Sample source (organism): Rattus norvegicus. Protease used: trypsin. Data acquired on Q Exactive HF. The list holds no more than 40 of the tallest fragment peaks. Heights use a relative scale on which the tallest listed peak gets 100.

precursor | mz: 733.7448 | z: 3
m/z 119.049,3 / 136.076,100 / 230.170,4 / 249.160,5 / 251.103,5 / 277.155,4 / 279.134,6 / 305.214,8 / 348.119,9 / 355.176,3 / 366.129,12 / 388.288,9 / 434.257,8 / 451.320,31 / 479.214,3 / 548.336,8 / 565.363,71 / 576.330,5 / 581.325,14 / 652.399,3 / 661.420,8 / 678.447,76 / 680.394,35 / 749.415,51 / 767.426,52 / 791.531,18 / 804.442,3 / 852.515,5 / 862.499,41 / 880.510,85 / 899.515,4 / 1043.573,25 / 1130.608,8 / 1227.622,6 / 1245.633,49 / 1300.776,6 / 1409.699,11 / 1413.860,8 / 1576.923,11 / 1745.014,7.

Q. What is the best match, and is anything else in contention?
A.
1. (+304.21)-EFVSLYSDYILNK(+304.21) | 99%

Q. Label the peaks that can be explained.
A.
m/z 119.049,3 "?" / 136.076,100 "immonium Y" / 230.170,4 "?" / 249.160,5 "internal LY-CO" / 251.103,5 "internal YS" / 277.155,4 "internal LY" / 279.134,6 "?" / 305.214,8 "intact tag" / 348.119,9 "internal YSD-H2O" / 355.176,3 "?" / 366.129,12 "internal YSD" / 388.288,9 "?" / 434.257,8 "b1" / 451.320,31 "y1" / 479.214,3 "internal LYSD" / 548.336,8 "y2-NH3" / 565.363,71 "y2" / 576.330,5 "?" / 581.325,14 "b2" / 652.399,3 "a3" / 661.420,8 "y3-NH3" / 678.447,76 "y3" / 680.394,35 "b3" / 749.415,51 "b4-H2O" / 767.426,52 "b4" / 791.531,18 "y4" / 804.442,3 "?" / 852.515,5 "a5" / 862.499,41 "b5-H2O" / 880.510,85 "b5" / 899.515,4 "?" / 1043.573,25 "b6" / 1130.608,8 "b7" / 1227.622,6 "b8-H2O" / 1245.633,49 "b8" / 1300.776,6 "?" / 1409.699,11 "?" / 1413.860,8 "?" / 1576.923,11 "?" / 1745.014,7 "?".

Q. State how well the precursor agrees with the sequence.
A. The calculated m/z comes out at 733.7446, for an error of +0.3 ppm.

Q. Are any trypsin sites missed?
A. Missed sites: 0.

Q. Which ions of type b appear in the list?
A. b1, b2, b3, b4, b5, b6, b7 and b8.